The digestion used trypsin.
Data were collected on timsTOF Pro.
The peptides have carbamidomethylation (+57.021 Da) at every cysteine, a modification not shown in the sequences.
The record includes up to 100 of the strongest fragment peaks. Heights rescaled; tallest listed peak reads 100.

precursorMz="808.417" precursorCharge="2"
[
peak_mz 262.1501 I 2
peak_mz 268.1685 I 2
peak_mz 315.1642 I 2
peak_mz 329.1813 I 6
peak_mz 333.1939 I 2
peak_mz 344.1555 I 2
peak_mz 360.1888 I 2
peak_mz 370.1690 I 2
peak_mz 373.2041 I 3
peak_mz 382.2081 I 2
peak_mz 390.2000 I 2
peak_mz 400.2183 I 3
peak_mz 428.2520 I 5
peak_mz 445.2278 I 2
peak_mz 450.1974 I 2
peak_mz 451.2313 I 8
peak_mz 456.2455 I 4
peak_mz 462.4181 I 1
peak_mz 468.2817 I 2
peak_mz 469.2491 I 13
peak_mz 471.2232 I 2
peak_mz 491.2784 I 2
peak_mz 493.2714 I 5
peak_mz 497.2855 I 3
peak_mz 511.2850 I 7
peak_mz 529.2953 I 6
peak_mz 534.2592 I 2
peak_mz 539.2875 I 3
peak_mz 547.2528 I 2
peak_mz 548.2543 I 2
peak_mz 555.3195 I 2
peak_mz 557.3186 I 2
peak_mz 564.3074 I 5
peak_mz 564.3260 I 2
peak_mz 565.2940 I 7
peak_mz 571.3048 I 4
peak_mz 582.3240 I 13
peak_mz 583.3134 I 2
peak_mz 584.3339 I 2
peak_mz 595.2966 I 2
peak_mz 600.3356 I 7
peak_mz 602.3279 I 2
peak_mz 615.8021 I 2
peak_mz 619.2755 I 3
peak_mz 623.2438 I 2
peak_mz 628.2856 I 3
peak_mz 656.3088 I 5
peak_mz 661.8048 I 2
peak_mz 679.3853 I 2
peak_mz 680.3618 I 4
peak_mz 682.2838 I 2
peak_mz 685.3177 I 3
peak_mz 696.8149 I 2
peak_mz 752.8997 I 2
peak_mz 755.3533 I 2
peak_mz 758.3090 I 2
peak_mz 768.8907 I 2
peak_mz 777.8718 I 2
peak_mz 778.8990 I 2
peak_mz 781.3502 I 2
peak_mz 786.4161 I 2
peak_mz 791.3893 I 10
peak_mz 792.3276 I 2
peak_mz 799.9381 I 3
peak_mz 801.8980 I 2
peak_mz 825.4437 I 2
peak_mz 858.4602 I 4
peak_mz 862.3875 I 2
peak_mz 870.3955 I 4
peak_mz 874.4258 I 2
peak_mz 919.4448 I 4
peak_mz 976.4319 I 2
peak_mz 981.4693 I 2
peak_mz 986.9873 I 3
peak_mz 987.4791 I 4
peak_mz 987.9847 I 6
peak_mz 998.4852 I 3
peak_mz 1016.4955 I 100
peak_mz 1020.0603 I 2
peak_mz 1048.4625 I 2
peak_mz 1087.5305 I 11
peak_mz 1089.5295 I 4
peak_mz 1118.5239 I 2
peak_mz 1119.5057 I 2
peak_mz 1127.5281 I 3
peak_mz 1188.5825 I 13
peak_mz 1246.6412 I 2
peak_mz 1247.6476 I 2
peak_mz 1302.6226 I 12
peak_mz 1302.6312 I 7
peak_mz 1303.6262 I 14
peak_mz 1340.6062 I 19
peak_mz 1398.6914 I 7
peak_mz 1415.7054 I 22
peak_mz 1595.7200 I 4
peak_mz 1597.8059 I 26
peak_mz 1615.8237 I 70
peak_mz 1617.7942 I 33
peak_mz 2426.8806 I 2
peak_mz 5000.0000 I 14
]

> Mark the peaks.
329.1813 int. INT; 333.1939 y(2); 400.2183 int. INTA; 428.2520 b(4); 511.2850 b(5)-H2O; 529.2953 b(5); 547.2528 int. PGAGYT; 571.3048 y(4); 582.3240 b(6)-H2O; 583.3134 b(6)-NH3; 600.3356 b(6); 679.3853 b(7)-H2O; 680.3618 b(7)-NH3; 791.3893 y(6); 825.4437 b(9); 919.4448 y(8); 998.4852 y(9)-H2O; 1016.4955 y(9); 1087.5305 y(10); 1188.5825 y(11); 1302.6226 y(12); 1303.6262 y(12) iso1; 1398.6914 y(13)-NH3; 1415.7054 y(13); 1615.8237 parent

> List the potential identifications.
TVINTAPGAGYTHWK
Certainty: 99%
Not ruled out: none in contention